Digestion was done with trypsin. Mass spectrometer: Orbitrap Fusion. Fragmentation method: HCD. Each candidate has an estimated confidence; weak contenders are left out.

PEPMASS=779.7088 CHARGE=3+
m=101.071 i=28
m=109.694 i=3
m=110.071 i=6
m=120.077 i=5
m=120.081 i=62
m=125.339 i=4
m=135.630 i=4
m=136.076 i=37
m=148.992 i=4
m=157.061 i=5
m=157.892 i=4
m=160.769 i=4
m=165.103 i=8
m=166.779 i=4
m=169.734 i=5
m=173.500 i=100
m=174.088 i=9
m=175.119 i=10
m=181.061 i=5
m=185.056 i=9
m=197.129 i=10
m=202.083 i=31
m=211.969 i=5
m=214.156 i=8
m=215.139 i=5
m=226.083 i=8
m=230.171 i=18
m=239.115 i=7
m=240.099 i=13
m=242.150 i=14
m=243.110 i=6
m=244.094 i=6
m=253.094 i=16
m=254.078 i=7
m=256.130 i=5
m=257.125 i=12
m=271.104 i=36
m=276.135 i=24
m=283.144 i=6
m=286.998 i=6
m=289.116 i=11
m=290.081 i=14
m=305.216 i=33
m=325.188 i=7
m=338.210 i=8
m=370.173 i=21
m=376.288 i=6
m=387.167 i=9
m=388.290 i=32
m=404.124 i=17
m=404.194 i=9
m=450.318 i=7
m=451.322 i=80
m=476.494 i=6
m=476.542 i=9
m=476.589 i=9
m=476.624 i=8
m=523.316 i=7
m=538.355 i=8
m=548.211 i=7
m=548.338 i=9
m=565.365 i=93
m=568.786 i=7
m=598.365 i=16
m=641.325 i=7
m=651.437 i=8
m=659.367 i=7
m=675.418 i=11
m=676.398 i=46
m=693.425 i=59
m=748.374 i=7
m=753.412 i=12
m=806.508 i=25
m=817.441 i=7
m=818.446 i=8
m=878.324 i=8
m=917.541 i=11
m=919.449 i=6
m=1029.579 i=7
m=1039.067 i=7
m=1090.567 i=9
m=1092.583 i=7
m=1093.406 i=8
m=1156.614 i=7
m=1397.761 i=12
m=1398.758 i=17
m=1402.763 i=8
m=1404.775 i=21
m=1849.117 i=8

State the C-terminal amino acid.
Lysine, written K.

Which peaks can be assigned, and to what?
- 451.322: y(1) +K(+304.21)
- 565.365: y(2) +N
- 693.425: y(3) +Q
- 806.508: y(4) +L
- 202.083: b(2) +NS
- 289.116: b(3) +S
- 548.211: b(5) +VC(+57.02)
- 878.324: b(8) +ENS
- 548.338: y(2)-NH3
- 675.418: y(3)-H2O
- 676.398: y(3)-NH3
- 917.541: y(5)-NH3
- 185.056: b(2)-NH3
- 271.104: b(3)-H2O
- 370.173: b(4)-H2O
- 174.088: a(2)
- 214.156: int. QL-CO
- 226.083: int. EN-H2O
- 242.150: int. QL
- 243.110: int. QN
- 244.094: int. EN
- 257.125: int. QQ
- 276.135: int. FQ
- 290.081: int. C(+57.02)E
- 404.124: int. C(+57.02)EN
- 404.194: int. FQQ
- 101.071: immonium Q
- 120.081: immonium F
- 136.076: immonium Y
- 305.216: tag ion

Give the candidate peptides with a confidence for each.
NSSVC(+57.02)ENSSYFQQLQNK(+304.21)
P(correct): 99%

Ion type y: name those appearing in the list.
y1, y2, y3 and y4.